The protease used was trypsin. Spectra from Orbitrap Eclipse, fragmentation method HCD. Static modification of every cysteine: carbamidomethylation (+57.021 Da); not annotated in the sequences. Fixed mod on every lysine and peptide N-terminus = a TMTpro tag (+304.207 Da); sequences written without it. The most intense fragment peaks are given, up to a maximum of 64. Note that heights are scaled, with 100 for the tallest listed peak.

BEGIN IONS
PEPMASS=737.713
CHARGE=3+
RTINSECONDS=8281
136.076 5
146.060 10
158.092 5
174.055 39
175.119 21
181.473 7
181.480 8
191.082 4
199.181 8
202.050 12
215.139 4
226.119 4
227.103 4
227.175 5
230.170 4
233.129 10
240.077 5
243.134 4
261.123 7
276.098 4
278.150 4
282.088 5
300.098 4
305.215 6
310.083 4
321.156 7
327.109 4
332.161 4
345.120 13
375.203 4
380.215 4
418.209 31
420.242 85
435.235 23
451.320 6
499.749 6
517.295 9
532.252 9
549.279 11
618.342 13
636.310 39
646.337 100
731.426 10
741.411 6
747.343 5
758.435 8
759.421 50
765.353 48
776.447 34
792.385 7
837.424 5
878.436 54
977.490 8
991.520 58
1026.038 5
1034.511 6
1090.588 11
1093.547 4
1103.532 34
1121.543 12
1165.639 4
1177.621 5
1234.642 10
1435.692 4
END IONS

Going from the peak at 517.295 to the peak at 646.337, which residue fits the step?
Peak-to-peak difference 129.042; matches glutamate (E), residue mass 129.043.

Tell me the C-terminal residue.
Arginine, R.

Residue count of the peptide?
The peptide is 16 residues long.

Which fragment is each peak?
175.119 -> y1 +R, 435.235 -> y3 +PY, 549.279 -> y4 +N, 636.310 -> y5 +S, 765.353 -> y6 +E, 878.436 -> y7 +L, 991.520 -> y8 +L, 1090.588 -> y9 +V, 1177.621 -> y10 +S, 1234.642 -> y11 +G, 420.242 -> b1 +D, 517.295 -> b2 +P, 646.337 -> b3 +E, 759.421 -> b4 +L, 977.490 -> b5 +W[Dioxidation], 1034.511 -> b6 +G, 1121.543 -> b7 +S, 158.092 -> y1-NH3, 321.156 -> y2-NH3, 418.209 -> y3-NH3, 532.252 -> y4-NH3, 747.343 -> y6-H2O, 1435.692 -> y12-NH3, 741.411 -> b4-H2O, 1103.532 -> b7-H2O, 618.342 -> a3, 731.426 -> a4, 1093.547 -> a7, 199.181 -> int. LL-CO, 215.139 -> int. EL-CO, 227.103 -> int. PE, 227.175 -> int. LL, 233.129 -> int. PY-CO, 243.134 -> int. EL, 261.123 -> int. PY, 276.098 -> int. W[Dioxidation]G, 332.161 -> int. LW[Dioxidation], 136.076 -> Y immonium, 305.215 -> cleaved tag

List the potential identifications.
DPELW[Dioxidation]GSVLLESNPYR
ID confidence: 90%

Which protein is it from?
Clathrin heavy chain 1 (CLTC, Q00610, Homo sapiens), residues 952 to 967; it is shared, with other genes numbering 2.

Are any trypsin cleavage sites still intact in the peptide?
Zero.